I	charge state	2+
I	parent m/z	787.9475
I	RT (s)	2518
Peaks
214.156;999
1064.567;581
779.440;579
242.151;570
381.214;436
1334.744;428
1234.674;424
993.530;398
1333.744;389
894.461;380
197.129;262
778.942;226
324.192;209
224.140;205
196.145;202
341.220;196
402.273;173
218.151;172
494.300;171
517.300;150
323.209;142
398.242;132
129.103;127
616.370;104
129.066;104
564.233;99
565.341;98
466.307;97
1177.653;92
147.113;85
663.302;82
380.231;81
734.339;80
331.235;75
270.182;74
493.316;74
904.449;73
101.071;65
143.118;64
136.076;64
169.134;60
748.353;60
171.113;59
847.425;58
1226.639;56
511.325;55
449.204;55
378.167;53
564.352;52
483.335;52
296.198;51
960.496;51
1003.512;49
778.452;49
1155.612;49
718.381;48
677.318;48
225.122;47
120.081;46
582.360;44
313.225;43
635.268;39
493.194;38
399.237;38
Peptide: QIVGLAVDYVDAIAK
Estimated confidence: 0.99
Elemental formula: C72H119N17O22
Calculated mass: 1573.8716 Da
Intensity explained: 84%
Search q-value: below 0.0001
Taxon: Nitratidesulfovibrio vulgaris
Precursor neutral mass: 1573.880 Da
Peak annotations: 147.113 = y1 | 218.151 = y2 | 331.235 = y3 | 402.273 = y4 | 517.300 = y5 | 616.370 = y6 | 779.440 = y7 | 894.461 = y8 | 993.530 = y9 | 1064.567 = y10 | 1177.653 = y11 | 1234.674 = y12 | 1333.744 = y13 | 242.151 = b2 | 341.220 = b3 | 398.242 = b4 | 511.325 = b5 | 582.360 = b6 | 129.103 = y1-H2O | 224.140 = b2-H2O | 225.122 = b2-NH3 | 323.209 = b3-H2O | 324.192 = b3-NH3 | 380.231 = b4-H2O | 381.214 = b4-NH3 | 493.316 = b5-H2O | 494.300 = b5-NH3 | 564.352 = b6-H2O | 565.341 = b6-NH3 | 778.452 = b8-H2O | 1155.612 = b11-H2O | 1226.639 = b12-H2O | 101.071 = a1 | 214.156 = a2 | 313.225 = a3 | 778.942 = p-H2O 2+ | 143.118 = int(GL-CO) | 171.113 = int(GL) | 270.182 = int(IVG) | 378.167 = int(VDY) | 449.204 = int(AVDY) | 493.194 = int(DYVD) | 136.076 = Y immonium | 1334.744 = y13 isotope

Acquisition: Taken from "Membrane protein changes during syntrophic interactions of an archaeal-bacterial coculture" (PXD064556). Species in the dataset: Nitratidesulfovibrio vulgaris str. Hildenborough and Methanococcus maripaludis S2. Experimental condition: material: whole cells; medium: CCMA medium, anaerobic, 37 °C; time: stationary phase. Digested with trypsin. The fragmentation method was HCD, and the measurements were made on Orbitrap Exploris 480.